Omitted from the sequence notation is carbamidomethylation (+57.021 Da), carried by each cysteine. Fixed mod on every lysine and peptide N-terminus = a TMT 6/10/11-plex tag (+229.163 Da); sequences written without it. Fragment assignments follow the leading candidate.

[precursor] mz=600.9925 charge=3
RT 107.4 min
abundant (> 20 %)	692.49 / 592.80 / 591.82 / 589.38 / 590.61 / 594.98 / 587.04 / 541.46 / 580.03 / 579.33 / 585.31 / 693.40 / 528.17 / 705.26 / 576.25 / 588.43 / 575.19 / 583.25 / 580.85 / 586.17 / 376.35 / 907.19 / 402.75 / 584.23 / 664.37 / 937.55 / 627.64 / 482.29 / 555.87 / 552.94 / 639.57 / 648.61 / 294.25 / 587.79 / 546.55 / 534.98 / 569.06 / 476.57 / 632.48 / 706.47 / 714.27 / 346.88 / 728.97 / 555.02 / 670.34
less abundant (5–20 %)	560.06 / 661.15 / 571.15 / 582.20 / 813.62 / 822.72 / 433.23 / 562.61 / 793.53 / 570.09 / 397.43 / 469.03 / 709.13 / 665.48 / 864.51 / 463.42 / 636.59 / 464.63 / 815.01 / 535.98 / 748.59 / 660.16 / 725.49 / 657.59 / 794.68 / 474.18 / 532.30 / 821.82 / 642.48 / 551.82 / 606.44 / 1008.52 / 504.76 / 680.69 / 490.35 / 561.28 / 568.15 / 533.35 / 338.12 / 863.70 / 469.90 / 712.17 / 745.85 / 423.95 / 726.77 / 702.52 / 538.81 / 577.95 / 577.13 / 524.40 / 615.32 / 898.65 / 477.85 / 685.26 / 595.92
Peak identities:
482.29: y4
692.49: y6
793.53: y7
397.43: y7++
864.51: y8
490.35: y9++
664.37: b4
937.55: b7
1008.52: b8
504.76: b8++
728.97: b12++
665.48: b4 M+1
693.40: y6 M+1
Possible identities:
  FVGMSADATPLHVAR (99%)
Mods: only the fixed ones
Error: +0.1 ppm
Explained intensity: 14%
Backbone bonds with an ion: 7 of 14
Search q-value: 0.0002
From protein: Coiled-coil domain-containing protein R3HCC1L (R3HCC1L, Q7Z5L2)
Species: Homo sapiens

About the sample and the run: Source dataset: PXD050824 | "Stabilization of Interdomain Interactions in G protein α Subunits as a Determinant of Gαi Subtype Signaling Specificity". The sample material stems from Homo sapiens. Digestion enzyme: trypsin. Acquired on Orbitrap Fusion with CID. Expect fragment mass errors of up to 0.5 m/z.